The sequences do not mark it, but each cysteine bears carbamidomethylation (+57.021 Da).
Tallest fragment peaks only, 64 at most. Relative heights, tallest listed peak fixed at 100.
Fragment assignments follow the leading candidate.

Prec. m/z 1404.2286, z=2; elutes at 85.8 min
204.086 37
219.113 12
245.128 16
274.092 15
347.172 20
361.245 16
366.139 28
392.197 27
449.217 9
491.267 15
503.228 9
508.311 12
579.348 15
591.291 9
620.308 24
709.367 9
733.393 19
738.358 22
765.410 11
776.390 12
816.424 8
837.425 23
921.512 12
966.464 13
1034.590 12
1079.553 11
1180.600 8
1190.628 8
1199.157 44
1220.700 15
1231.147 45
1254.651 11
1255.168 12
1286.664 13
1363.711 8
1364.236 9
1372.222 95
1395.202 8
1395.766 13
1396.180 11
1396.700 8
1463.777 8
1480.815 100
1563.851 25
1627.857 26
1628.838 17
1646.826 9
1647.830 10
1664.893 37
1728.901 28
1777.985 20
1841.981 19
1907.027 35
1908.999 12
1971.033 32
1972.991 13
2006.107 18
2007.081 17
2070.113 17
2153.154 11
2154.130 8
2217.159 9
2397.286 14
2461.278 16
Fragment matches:
361.245 y3 +TLK
508.311 y4 +F
579.348 y5 +A
765.410 y7 +GE
921.512 y8 +R
1034.590 y9 +I
1220.700 y11 +SV
1480.815 y13 +PY
1627.857 y14 +M[+15.9949]
1728.901 y15 +T
1841.981 y16 +L
1971.033 y17 +E
2070.113 y18 +V
2217.159 y19 +F
2461.278 y21 +PF
1231.147 y21^2+
219.113 b2 +AF
347.172 b3 +Q
591.291 b5 +PF
738.358 b6 +F
837.425 b7 +V
966.464 b8 +E
1079.553 b9 +L
1180.600 b10 +T
1463.777 y13-NH3
1563.851 y14-CH4SO
1664.893 y15-CH4SO
1777.985 y16-CH4SO
1907.027 y17-CH4SO
2153.154 y19-CH4SO
2397.286 y21-CH4SO
1286.664 y22-NH3^2+
1372.222 parent-CH4SO^2+
1395.202 parent-H2O^2+
245.128 internal-PF
392.197 internal-PFF
491.267 internal-PFFV
620.308 internal-PFFVE
733.393 internal-PFFVEL
Peptide call: AFQPFFVELTM[+15.9949]PYSVIRGEAFTLK [near certain]
Elemental formula: C134H199N29O35S; Monoisotopic mass: 2806.4404 Da; Precursor mass error: +0.8 ppm; Share of listed intensity explained: 71%; Bond coverage: 16 of 23; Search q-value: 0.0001; Protein: Alpha-2-macroglobulin (A2M, P01023); Stretches of unproven order: A1-F2, P4-F5, P12-Y13, S14-V15, G18-E19, T22-K24

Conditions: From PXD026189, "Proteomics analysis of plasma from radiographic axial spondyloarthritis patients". The sample was prepared from Homo sapiens. The sample: material: depleted plasma; treatment: adalimumab; clinical group: axial spondyloarthritis, responder. Peptides were generated by digestion with trypsin. The data come from Q Exactive HF.